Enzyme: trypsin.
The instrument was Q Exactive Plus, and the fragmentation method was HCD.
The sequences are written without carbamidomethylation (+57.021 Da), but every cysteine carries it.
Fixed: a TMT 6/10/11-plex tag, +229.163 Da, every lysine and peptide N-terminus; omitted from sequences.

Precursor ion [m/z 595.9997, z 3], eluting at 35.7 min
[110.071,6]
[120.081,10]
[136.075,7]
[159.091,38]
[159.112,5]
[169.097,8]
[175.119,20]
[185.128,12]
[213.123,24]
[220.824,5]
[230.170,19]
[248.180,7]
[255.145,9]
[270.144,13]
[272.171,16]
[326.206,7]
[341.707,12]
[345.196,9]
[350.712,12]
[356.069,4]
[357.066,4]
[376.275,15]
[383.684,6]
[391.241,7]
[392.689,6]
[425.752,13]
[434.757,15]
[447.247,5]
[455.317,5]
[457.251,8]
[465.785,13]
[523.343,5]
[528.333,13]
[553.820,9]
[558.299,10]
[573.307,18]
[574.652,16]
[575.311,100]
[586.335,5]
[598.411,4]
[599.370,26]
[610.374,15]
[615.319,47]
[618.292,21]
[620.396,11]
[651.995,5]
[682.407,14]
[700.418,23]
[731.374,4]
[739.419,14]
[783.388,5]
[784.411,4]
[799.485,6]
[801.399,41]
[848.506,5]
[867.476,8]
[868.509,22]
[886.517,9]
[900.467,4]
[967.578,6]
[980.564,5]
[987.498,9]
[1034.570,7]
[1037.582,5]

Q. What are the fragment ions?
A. W immonium at 159.091 | y_1 at 175.119 | tag ion at 230.170 | y_2-17 at 255.145 | y_2 at 272.171 | y_7-17^2 at 392.689 | y_4 at 457.251 | b_4 at 528.333 | y_5 at 558.299 | b_5 at 599.370 | y_6 at 615.319 | b_6-18 at 682.407 | b_6 at 700.418 | y_7-18 at 783.388 | b_7 at 799.485 | y_7 at 801.399 | b_8-18 at 868.509 | b_8 at 886.517 | y_8 at 900.467 | b_9-18 at 967.578 | y_9 at 987.498

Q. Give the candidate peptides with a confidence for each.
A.
1) VAGAATVSVWGTGQPR, 99%

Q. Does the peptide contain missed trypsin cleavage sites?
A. No site was missed.